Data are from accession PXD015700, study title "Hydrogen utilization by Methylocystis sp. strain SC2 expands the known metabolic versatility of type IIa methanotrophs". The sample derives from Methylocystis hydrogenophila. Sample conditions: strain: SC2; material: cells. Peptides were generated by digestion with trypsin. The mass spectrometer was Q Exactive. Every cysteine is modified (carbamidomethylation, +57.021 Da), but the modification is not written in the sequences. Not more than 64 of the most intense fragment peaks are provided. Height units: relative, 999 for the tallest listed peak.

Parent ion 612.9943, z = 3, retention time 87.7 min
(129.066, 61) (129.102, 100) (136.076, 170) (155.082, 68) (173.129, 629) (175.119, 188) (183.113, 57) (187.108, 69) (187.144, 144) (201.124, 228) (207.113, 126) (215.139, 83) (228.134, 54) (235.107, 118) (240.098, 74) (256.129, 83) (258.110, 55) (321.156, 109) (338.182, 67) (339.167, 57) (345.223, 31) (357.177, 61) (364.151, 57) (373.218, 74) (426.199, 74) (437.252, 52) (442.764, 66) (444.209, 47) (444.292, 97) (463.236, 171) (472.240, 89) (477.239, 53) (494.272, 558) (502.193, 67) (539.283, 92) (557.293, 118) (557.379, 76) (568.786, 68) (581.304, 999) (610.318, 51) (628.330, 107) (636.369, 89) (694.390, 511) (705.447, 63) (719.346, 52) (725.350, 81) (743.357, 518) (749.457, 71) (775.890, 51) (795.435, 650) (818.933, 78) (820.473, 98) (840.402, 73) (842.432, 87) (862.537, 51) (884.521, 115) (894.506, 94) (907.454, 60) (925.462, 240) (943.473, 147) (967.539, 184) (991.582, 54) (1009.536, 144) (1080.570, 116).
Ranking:
1. SLPGTTSLADVTLSGVYR - 0.99
Mass error: -1.0 ppm
Matched intensity: 62%
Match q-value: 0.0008
Order taken from the database: S1-L2, P3-T6, S7-L8
Peaks accounted for: [(581.304, "y5"), (795.435, "y7"), (173.129, "a2"), (494.272, "y4"), (694.390, "y6"), (925.462, "b10-H2O"), (201.124, "b2"), (175.119, "y1"), (136.076, "Y immonium"), (943.473, "b10"), (187.144, "internal TL-CO"), (1009.536, "y9"), (557.293, "b6"), (1080.570, "y10"), (321.156, "y2-NH3"), (894.506, "y8"), (539.283, "b6-H2O"), (215.139, "internal TL"), (256.129, "internal PGT"), (818.933, "y16^2"), (155.082, "internal PG"), (338.182, "y2"), (357.177, "internal PGTT"), (183.113, "b2-H2O"), (437.252, "y3"), (444.209, "internal PGTTS")]